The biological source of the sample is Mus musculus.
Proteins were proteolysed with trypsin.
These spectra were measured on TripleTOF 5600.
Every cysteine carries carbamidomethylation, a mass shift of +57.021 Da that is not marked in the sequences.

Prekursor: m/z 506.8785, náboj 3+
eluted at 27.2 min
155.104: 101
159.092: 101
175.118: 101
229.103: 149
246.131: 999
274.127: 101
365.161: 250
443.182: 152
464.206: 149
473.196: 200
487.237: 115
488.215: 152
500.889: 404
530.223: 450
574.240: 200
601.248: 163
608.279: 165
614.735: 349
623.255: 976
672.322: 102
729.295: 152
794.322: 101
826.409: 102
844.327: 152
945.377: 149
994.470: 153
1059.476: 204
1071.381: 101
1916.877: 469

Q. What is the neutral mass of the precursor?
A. In daltons, 1517.614, from (m/z − 1.00728) × 3.

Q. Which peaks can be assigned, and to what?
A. 175.118 y1 +R; 601.248 y4 +HCE; 729.295 y6 +GA; 365.161 y6²⁺; 844.327 y7 +D; 945.377 y8 +T; 473.196 y8²⁺; 530.223 y9²⁺ +N; 623.255 y10²⁺ +W; 274.127 b2 +CL; 574.240 b4 +WN; 614.735 y10-NH3²⁺; 246.131 a2; 159.092 imm. W

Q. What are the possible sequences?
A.
- CLWNTDGAHCER, 99%

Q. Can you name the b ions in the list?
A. b2 and b4.

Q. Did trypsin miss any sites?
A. There are none.